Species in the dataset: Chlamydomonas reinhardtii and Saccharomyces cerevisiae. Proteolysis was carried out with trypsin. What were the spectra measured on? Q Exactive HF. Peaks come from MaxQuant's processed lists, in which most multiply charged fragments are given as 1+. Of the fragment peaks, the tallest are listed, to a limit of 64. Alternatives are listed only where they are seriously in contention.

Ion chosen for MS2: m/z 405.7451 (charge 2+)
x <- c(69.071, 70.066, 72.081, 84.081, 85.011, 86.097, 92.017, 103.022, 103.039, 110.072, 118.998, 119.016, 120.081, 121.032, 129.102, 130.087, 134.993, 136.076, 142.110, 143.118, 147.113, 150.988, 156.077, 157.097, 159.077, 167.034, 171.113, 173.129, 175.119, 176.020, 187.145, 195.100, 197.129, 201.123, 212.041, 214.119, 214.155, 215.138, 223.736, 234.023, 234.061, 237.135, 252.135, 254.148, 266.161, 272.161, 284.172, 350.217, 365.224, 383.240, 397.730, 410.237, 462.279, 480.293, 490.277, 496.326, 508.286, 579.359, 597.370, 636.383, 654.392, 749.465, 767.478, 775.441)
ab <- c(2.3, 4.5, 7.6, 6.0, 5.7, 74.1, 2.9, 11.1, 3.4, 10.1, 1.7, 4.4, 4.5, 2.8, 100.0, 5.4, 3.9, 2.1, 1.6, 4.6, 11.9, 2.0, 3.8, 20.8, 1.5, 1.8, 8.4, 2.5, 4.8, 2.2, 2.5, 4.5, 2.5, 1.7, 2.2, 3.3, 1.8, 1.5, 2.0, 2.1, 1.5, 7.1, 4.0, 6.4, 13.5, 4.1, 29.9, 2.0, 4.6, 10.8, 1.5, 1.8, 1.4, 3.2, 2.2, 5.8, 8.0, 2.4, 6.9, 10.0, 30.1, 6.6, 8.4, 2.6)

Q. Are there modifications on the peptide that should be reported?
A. Yes. Mods: carbamylation on the N-terminus.

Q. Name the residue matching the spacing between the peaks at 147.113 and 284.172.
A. That is a gap of 137.059, so it matches histidine (H) (residue mass 137.059).

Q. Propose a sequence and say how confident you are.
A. (+43.01)-IGTIVHK (probable)

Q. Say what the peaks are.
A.
immonium V 72.081
immonium K-NH3 84.081
immonium L/I 86.097
immonium H 110.072
a1 129.102
y1-NH3 130.087
y1 147.113
b1 157.097
int. GT 159.077
int. TI-CO 187.145
int. TI-H2O 197.129
b2 214.119
int. TI 215.138
int. VH 237.135
int. GTI-H2O 254.148
y2-H2O 266.161
int. GTI 272.161
y2 284.172
int. IVH 350.217
y3 383.240
b4-H2O 410.237
y4 496.326
y5-H2O 579.359
y5 597.370
y6-H2O 636.383
y6 654.392